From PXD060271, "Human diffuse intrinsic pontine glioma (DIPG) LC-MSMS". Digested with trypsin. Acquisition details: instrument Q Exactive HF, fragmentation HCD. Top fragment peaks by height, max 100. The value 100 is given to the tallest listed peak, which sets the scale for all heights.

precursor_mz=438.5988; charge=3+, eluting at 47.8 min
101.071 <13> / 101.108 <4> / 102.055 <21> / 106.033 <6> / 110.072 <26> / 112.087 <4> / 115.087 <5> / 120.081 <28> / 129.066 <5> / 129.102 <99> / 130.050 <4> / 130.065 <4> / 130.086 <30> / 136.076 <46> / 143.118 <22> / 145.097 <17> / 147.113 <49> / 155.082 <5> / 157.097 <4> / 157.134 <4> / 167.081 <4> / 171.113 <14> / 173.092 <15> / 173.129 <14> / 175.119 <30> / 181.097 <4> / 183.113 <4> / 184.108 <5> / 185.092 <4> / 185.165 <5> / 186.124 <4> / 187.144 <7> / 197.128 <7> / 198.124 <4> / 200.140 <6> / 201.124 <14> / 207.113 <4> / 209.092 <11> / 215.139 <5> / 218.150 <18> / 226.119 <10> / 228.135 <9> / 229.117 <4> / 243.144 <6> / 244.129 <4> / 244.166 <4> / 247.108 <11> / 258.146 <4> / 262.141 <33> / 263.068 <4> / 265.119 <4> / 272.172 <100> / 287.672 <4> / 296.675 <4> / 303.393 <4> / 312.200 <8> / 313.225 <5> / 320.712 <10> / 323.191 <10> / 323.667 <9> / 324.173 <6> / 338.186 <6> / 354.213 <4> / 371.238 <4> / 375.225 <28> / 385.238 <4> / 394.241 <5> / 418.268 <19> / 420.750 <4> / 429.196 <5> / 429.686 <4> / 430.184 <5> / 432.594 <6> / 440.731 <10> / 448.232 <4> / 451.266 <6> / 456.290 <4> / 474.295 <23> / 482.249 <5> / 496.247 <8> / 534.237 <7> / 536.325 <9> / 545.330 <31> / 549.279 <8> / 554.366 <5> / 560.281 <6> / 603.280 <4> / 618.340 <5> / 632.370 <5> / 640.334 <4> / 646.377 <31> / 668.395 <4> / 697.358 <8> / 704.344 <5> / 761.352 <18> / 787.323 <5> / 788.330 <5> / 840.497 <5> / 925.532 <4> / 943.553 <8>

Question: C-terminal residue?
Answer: That is lysine (K).

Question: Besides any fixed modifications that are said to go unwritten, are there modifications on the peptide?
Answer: No, none to report.

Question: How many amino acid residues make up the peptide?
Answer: Residue count: 12.

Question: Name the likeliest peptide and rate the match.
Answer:
#1 NKKPSLTAVIDK (confident, 99%)

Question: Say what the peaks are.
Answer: 147.113 y1, 262.141 y2, 375.225 y3, 474.295 y4, 545.330 y5, 646.377 y6, 943.553 y9, 536.325 y10(2+), 243.144 b2, 371.238 b3, 186.124 b3(2+), 385.238 b7(2+), 840.497 b8, 420.750 b8(2+), 129.102 y1-H2O, 130.086 y1-NH3, 244.129 y2-H2O, 456.290 y4-H2O, 925.532 y9-H2O, 226.119 b2-NH3, 354.213 b3-NH3, 451.266 b4-NH3, 432.594 precursor-H2O(3+), 101.108 imm. K